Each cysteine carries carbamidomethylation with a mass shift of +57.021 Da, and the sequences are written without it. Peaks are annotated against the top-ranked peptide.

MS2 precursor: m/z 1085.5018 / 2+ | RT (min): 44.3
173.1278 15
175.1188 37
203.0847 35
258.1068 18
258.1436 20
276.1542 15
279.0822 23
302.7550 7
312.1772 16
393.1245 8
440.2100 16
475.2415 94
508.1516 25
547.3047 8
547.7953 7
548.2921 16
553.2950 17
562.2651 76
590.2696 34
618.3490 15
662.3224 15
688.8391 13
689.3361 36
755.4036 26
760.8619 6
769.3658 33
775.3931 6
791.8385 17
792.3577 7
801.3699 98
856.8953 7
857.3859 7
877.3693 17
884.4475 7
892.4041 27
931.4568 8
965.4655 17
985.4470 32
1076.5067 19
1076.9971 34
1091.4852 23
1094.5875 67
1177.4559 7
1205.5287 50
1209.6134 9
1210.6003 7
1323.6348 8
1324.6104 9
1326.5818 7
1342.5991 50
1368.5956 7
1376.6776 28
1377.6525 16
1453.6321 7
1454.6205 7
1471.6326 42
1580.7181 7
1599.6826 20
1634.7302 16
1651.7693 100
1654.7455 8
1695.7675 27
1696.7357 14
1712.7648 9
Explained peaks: y1 175.1188; y2 312.1772; y3 475.2415; y4 590.2696; y5 689.3361; y7 931.4568; y8 1091.4852; y9 1205.5287; y10 1342.5991; y11 1471.6326; y12 1599.6826; y13 1712.7648; y13^2 856.8953; y14^2 892.4041; y16^2 985.4470; b3 258.1436; b9 965.4655; b12 1368.5956; b14 1580.7181; b15 1695.7675; y10-H2O 1324.6104; y11-H2O 1453.6321; y11-NH3 1454.6205; y12-NH3^2 791.8385; b5-H2O 440.2100; b6-H2O 553.2950; a2 173.1278; precursor-H2O^2 1076.5067; precursor-NH3^2 1076.9971; internal-QE 258.1068
ID: TVGEALQEHNCEIVDYHR [99%]
Modifications: only the fixed ones
Elemental formula: C91H140N28O32S
Calculated monoisotopic mass: 2168.9909 Da
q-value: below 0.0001
From protein: Elongation factor Ts, mitochondrial (mEFTs, Q9VJC7)
Protein positions: 278-295
Taxon: Drosophila melanogaster

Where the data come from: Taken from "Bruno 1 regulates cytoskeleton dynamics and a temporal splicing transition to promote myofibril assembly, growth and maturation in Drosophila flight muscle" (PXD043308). Organism: Drosophila melanogaster. Conditions of this sample: material: flight muscle. Digestion enzyme: trypsin. Spectra were acquired by HCD fragmentation; the instrument was Q Exactive HF.